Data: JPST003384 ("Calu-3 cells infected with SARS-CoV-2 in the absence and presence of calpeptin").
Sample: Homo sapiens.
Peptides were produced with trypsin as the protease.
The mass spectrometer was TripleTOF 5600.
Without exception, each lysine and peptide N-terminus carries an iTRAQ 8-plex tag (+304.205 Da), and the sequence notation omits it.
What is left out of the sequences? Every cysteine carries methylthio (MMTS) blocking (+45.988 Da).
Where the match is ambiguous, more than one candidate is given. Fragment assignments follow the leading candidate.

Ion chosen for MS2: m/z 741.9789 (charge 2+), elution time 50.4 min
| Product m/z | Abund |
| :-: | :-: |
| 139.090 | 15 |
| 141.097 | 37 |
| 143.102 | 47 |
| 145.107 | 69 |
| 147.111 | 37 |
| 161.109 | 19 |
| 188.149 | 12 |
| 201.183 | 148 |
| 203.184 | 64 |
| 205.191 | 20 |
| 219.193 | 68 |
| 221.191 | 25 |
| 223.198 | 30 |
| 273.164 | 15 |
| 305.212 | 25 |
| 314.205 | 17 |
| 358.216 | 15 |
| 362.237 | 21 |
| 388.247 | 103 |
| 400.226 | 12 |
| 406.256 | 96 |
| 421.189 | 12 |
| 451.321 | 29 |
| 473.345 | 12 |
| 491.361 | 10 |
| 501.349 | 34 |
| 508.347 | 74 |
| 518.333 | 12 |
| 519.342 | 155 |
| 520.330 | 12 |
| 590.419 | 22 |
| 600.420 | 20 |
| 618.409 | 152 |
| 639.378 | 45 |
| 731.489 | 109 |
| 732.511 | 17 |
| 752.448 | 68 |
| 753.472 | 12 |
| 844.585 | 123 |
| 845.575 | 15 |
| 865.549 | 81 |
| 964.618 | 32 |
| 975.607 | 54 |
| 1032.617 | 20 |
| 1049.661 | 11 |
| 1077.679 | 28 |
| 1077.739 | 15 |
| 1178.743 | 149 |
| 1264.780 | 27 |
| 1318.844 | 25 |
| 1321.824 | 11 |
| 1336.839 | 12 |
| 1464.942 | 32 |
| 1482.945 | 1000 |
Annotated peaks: y1 (451.32) | y2 (508.35) | y3 (639.38) | y5 (865.55) | y6 (964.62) | b1 (406.26) | b2 (519.34) | b3 (618.41) | b4 (731.49) | b5 (844.59) | b6 (975.61) | a3 (590.42) | prec (1482.95) | LLM internal (358.22) | whole tag (305.21)
Assignment: TLVLLMGK - 0.99
Mods: only the fixed ones; Theoretical neutral mass: 1481.9465 Da; Error: -2.2 ppm; Explained intensity: 61%; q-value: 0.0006; Residues whose order the peaks leave open: none